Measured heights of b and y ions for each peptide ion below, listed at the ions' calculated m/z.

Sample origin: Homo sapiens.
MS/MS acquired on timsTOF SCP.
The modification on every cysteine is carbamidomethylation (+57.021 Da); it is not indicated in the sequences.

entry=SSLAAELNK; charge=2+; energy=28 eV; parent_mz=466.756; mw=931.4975
idx	m/z	intensità	assegnazione
1	261.1557	63	y2+
2	288.1554	78	b3+
3	374.2398	78	y3+
4	574.3195	73	y5+
5	645.3566	100	y6+
6	758.4407	59	y7+
7	845.4727	70	y8+

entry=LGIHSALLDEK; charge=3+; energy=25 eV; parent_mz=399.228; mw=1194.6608
idx	m/z	intensità	assegnazione
1	276.1554	47	y2+
2	290.1661	44	b6++
3	309.1789	43	y5++
4	391.1823	52	y3+
5	421.2558	48	b4+
6	456.7429	47	y8++
7	504.2664	47	y4+
8	513.2849	46	y9++
9	541.7957	100	y10++
10	579.3250	60	b6+
11	617.3505	15	y5+
12	688.3876	37	y6+
13	692.4090	20	b7+
14	775.4196	91	y7+
15	805.4930	20	b8+
16	912.4785	27	y8+

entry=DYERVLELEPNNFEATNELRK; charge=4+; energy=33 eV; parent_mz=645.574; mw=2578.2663
idx	m/z	intensità	assegnazione
1	380.7192	67	y6++
2	408.1401	6	b3+
3	416.2378	92	y7++
4	416.2980	52	y3+
5	453.2218	50	b7++
6	480.7591	94	y8++
7	545.3406	27	y4+
8	554.2933	72	y9++
9	564.2413	22	b4+
10	611.3148	64	y10++
11	659.3835	73	y5+
12	663.3097	45	b5+
13	668.3362	100	y11++
14	679.8329	55	b11++
15	716.8626	96	y12++
16	760.4312	60	y6+
17	776.3937	46	b6+
18	781.3839	59	y13++
19	831.4683	73	y7+
20	837.9259	44	y14++
21	905.4363	56	b7+
22	910.4285	12	b15++
23	960.5109	48	y8+
24	1018.5204	31	b8+
25	1147.5630	34	b9+
26	1232.6270	48	y20++

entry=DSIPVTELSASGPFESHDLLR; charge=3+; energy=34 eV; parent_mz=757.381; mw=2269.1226
idx	m/z	intensità	assegnazione
1	316.1503	42	b3+
2	401.2871	67	y3+
3	413.2031	59	b4+
4	512.2715	63	b5+
5	516.3140	49	y4+
6	557.2880	100	y9++
7	585.7988	91	y10++
8	629.3148	59	y11++
9	653.3729	19	y5+
10	664.8333	61	y12++
11	708.3493	99	y13++
12	740.4050	47	y6+
13	829.4127	20	y15++
14	855.4458	13	b8+
15	869.4476	38	y7+
16	879.9365	25	y16++
17	929.4707	74	y17++
18	977.9971	51	y18++
19	1113.5687	55	y9+
20	1170.5902	64	y10+
21	1415.6914	15	y13+

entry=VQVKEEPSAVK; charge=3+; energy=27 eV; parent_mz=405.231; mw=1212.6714
idx	m/z	intensità	assegnazione
1	228.1343	9	b2+
2	317.2183	65	y3+
3	327.2027	47	b3+
4	404.2504	100	y4+
5	444.2453	72	y8++
6	501.3031	99	y5+
7	584.3402	71	b5+
8	630.3457	57	y6+
9	713.3828	74	b6+
10	759.3883	17	y7+
11	887.4833	80	y8+
12	897.4677	82	b8+

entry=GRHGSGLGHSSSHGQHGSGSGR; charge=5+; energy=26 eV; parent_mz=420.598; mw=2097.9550
idx	m/z	intensità	assegnazione
1	248.1248	70	b5++
2	319.1725	6	y3+
3	329.1568	96	y7++
4	351.1888	55	b3+
5	376.1939	67	y4+
6	408.2102	39	b4+
7	421.6968	87	y9++
8	463.2259	36	y5+
9	490.2263	72	y10++
10	520.2474	48	y6+
11	533.7423	48	y11++
12	552.2637	40	b6+
13	560.7657	100	b12++
14	657.3063	21	y7+
15	722.3693	52	b8+
16	785.3649	38	y8+
17	842.3864	91	y9+